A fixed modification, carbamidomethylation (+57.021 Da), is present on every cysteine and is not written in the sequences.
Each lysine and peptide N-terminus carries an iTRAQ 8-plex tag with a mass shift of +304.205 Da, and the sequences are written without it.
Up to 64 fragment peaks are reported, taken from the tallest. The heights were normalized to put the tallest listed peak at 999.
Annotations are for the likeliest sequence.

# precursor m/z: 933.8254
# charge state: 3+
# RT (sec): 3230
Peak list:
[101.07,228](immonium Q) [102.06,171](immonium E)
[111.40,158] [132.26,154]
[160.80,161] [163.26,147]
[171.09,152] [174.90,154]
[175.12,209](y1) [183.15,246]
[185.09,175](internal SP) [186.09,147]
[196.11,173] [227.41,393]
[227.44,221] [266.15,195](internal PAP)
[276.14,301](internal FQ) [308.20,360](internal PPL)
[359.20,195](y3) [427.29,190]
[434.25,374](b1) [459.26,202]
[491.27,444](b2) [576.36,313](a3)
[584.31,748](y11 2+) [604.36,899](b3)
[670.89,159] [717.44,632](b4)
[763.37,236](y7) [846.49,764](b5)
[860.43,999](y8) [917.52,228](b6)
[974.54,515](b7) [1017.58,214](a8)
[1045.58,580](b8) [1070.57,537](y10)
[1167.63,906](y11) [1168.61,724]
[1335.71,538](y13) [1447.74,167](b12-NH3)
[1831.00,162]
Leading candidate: EGIIEAGAFQGSPAPPLPSVMSPSR
Certainty: confident
Chemical formula: C117[13C]7H199N32[15N]O38S; Mass error: -1.3 ppm; Share of listed intensity explained: 76%; Bond coverage: 15 of 24; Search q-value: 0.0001; Source protein: ARF interacting protein 1 (ARFIP1, A0A8C2PJ84); Location: 102-126; Observed mass: 2798.454 Da; Residues whose order the peaks leave open: F9-S12, P13-A14, P16-L17, S19-S22, P23-S24

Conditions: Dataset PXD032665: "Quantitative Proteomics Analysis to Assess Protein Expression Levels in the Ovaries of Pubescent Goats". The sample was taken from Capra hircus. The sample: strain: Anhui white goat; material: ovary; itraq mix: prepubertal and pubertal ovaries. Proteolytic enzyme: trypsin. Acquisition instrument: Q Exactive HF.